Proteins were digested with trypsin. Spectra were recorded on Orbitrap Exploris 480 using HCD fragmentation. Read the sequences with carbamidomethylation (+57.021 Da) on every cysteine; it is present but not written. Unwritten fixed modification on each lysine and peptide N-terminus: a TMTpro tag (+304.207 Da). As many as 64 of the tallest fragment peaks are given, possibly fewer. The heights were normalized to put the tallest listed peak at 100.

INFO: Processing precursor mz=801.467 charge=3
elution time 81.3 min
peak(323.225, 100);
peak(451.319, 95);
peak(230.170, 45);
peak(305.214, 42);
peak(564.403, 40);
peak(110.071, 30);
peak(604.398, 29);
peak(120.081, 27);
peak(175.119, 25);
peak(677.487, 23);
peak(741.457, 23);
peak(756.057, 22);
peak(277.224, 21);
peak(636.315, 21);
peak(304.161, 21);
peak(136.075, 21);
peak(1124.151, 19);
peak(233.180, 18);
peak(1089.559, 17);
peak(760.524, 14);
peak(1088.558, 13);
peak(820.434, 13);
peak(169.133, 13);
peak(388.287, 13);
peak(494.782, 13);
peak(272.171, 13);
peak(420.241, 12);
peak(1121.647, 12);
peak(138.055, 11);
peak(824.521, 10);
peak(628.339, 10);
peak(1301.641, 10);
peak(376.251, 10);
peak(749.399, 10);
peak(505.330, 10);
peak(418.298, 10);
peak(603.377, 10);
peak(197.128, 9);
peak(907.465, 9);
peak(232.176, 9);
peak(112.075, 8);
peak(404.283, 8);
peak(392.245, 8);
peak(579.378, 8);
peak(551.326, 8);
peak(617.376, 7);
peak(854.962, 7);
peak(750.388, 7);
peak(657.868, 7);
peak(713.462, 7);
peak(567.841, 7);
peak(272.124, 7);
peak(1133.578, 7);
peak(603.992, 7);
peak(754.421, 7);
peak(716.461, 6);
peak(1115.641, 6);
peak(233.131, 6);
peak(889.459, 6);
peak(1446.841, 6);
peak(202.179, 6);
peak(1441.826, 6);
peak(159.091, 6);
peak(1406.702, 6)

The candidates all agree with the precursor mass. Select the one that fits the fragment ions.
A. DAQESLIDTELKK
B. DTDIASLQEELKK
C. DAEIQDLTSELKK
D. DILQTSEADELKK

(B)
The b and y ions that match come to 3 for A, 7 for B, 4 for C and 3 for D.

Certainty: firm, 98%
Matched peaks: 305.214 [intact tag] | 392.245 [a_1] | 420.241 [b_1] | 451.319 [y_1] | 636.315 [b_3] | 749.399 [b_4] | 820.434 [b_5] | 889.459 [b_6-H2O] | 907.465 [b_6] | 1406.702 [b_10]